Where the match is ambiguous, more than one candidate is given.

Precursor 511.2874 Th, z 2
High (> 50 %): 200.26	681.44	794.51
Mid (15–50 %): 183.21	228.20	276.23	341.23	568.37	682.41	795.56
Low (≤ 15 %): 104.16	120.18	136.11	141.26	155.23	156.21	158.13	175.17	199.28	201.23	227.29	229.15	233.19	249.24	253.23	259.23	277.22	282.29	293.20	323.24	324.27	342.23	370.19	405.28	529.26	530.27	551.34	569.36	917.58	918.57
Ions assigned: 175.17: y1; 276.23: y2; 405.28: y3; 568.37: y4; 681.44: y5; 794.51: y6; 228.20: b2; 158.13: y1-NH3; 259.23: y2-NH3; 551.34: y4-NH3; 323.24: b3-H2O; 324.27: b3-NH3; 200.26: a2; 341.23: b3 or y5++; 136.11: imm(Y); 569.36: y4 isotope; 682.41: y5 isotope; 795.56: y6 isotope
Peptide matches: {"NLLLYETR": "99%"}
PTMs: none
Explained intensity: 75%
Bonds covered: 6 of 7
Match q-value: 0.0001
Source protein: Lamin-C isoform X1 (LOC413222, A0A7M7IPV2)
Location: 147-154
Organism: Apis mellifera
Precursor neutral mass: 1020.560 Da

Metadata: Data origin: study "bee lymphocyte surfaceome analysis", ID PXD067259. The sample is from Apis mellifera. The sample: material: hemocytes; extract: cell-surface tryptic shaving peptides. The enzyme used for digestion was trypsin. How were the spectra acquired? On Orbitrap Exploris 240, using HCD. Fragment tolerance: 0.5 m/z.